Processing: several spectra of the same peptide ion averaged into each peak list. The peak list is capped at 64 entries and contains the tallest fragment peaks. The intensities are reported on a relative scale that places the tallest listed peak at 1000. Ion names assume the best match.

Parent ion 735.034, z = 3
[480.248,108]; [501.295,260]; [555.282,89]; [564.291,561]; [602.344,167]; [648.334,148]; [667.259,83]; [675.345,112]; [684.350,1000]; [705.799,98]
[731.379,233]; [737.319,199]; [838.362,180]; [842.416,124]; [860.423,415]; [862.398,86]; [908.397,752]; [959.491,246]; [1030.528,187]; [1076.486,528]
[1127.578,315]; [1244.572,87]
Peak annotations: y(4) = 501.295 | y(5) = 602.344 | y(6) = 731.379 | y(7) = 860.423 | y(8) = 959.491 | y(8)^2+ = 480.248 | y(9) = 1030.528 | y(10) = 1127.578 | y(10)^2+ = 564.291 | y(12)^2+ = 648.334 | b(6) = 667.259 | b(9) = 908.397 | b(11) = 1076.486 | b(13) = 1244.572 | y(7)-H2O = 842.416 | y(10)-H2O^2+ = 555.282 | y(13)-NH3^2+ = 675.345
Candidates, best first:
* (ac)-ATGEEHVAAPAPAVEETPEKK 0.90
Calculated mass: 2202.0804 Da
Explained intensity: 74%
Bonds covered: 9 of 20
Residues whose order the peaks leave open: A1-H6, V7-A9, P10-A11, P18-K21

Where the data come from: Sample origin: Zea mays. Peptide fragmentation: CID.